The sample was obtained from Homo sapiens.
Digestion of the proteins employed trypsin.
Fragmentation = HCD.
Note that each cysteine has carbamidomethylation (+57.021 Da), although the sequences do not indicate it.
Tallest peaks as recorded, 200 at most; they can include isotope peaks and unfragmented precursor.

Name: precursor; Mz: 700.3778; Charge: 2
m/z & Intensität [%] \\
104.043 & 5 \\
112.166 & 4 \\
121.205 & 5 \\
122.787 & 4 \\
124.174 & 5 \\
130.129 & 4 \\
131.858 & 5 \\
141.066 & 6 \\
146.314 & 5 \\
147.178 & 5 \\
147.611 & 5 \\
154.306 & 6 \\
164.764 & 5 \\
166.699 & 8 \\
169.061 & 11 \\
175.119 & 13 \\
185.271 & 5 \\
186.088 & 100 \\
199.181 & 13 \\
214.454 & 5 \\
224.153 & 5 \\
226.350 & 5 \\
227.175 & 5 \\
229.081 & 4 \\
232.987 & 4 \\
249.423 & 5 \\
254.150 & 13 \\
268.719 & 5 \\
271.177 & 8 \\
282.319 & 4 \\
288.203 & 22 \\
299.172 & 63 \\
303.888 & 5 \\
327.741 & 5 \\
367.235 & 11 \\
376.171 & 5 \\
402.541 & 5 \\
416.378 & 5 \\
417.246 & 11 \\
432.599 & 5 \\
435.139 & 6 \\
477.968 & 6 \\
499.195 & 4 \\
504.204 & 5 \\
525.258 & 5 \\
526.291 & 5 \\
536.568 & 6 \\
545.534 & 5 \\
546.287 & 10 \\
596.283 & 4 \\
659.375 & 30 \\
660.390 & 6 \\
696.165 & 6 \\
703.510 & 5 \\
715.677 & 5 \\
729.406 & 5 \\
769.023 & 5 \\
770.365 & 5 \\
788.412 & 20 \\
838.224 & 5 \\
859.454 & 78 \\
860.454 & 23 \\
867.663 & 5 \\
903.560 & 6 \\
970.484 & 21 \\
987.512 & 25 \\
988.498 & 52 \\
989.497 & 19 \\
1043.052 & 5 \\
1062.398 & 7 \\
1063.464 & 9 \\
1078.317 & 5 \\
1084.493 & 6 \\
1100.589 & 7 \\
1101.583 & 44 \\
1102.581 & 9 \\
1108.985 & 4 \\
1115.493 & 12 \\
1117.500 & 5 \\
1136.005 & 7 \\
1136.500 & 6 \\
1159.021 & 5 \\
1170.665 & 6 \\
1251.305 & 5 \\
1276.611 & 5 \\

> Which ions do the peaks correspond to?
175.12 [y1 +R], 288.20 [y2 +L], 417.25 [y3 +E], 546.29 [y4 +E], 659.38 [y5 +I], 788.41 [y6 +E], 859.45 [y7 +A], 988.50 [y8 +Q(+0.98)], 1101.58 [y9 +L], 186.09 [b2 +AN], 299.17 [b3 +L], 970.48 [y8-H2O], 169.06 [b2-NH3], 271.18 [a3], 199.18 [int. LL-CO], 227.18 [int. LL], 860.45 [y7 isotope], 989.50 [y8 isotope], 1102.58 [y9 isotope]

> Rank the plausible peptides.
ANLLQ(+0.98)AEIEELR (99%)

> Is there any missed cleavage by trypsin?
Zero missed sites.

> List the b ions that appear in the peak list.
b2 and b3.

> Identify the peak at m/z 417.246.
m/z 417.246 is labelled y3, which refers to the last 3 residues (ELR), charge 1+.

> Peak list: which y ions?
y1, y2, y3, y4, y5, y6, y7, y8 and y9.